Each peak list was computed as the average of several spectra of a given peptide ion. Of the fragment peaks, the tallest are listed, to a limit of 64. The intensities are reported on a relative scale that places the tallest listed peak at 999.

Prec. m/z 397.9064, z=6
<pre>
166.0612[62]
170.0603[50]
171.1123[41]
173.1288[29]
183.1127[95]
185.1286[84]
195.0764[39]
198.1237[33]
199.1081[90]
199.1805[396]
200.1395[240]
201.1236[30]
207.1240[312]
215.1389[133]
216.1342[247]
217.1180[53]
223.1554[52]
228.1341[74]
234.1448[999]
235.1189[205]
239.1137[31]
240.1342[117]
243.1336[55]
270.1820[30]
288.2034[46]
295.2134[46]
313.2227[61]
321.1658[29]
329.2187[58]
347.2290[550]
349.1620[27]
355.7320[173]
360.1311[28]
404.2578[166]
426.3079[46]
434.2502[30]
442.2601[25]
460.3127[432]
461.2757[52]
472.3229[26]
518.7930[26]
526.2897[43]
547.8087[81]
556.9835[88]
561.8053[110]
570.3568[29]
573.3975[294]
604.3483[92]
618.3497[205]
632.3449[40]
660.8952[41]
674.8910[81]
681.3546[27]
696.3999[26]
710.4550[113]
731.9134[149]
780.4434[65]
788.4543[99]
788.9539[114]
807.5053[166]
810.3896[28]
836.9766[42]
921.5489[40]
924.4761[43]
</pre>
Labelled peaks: [(234.1448, "y2 +SK"), (347.2290, "y3 +L"), (460.3127, "y4 +I"), (573.3975, "y5 +I"), (710.4550, "y6 +H"), (355.7320, "y6++"), (807.5053, "y7 +P"), (404.2578, "y7++"), (921.5489, "y8 +N"), (461.2757, "y8++"), (185.1286, "b2 +LA"), (313.2227, "b3 +K"), (426.3079, "b4 +L"), (618.3497, "b10++"), (674.8910, "b11++ +L"), (788.4543, "b13++ +IN"), (836.9766, "b14++ +P"), (216.1342, "y2-H2O"), (217.1180, "y2-NH3"), (329.2187, "y3-H2O"), (295.2134, "b3-H2O"), (173.1288, "internal LS-CO"), (183.1127, "internal LS-H2O"), (200.1395, "internal AK"), (201.1236, "internal LS"), (207.1240, "internal PH-CO"), (215.1389, "internal LE-CO"), (228.1341, "internal IN"), (235.1189, "internal PH"), (239.1137, "internal TH"), (243.1336, "internal LE"), (349.1620, "internal NPH"), (442.2601, "internal AKLE"), (788.9539, "b13++ isotope")]
Proposed sequence: LAKLEKWQTHLINPHIILSK, 99%
Modified residues: none | Formula: C112H184N30O27 | Share of listed intensity explained: 73% | From protein: Ribosome-associated inhibitor A (raiA, P0AD49) | Residues: 24-43 | Species: Escherichia coli

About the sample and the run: Material from Escherichia coli was analysed. For these spectra the fragmentation method was HCD.